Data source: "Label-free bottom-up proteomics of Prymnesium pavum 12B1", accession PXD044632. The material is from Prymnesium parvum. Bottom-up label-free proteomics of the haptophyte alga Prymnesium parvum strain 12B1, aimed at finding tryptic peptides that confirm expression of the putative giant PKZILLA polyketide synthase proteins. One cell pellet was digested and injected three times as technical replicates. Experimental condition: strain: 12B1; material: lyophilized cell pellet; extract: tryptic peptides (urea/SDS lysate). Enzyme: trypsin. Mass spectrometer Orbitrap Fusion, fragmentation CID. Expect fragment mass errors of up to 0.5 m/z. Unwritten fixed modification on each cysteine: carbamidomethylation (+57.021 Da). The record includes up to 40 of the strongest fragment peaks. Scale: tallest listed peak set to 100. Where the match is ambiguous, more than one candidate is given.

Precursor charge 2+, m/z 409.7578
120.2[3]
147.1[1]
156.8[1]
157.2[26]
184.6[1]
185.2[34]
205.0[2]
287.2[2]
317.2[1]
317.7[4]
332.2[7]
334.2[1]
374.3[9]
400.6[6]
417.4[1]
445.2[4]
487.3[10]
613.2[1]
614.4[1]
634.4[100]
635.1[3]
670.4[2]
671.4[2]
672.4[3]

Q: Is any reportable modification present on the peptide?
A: No.

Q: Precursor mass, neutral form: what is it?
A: Result 817.501 Da; calc: (m/z − 1.00728) × 2.

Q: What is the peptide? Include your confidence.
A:
* ALFLGGLK (99%)

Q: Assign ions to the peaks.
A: 120.2 = imm. F | 147.1 = y1 | 157.2 = a2 | 185.2 = b2 | 317.7 = y6^2+ | 332.2 = b3 | 374.3 = y4 | 445.2 = b4 | 487.3 = y5 | 634.4 = y6 | 672.4 = b7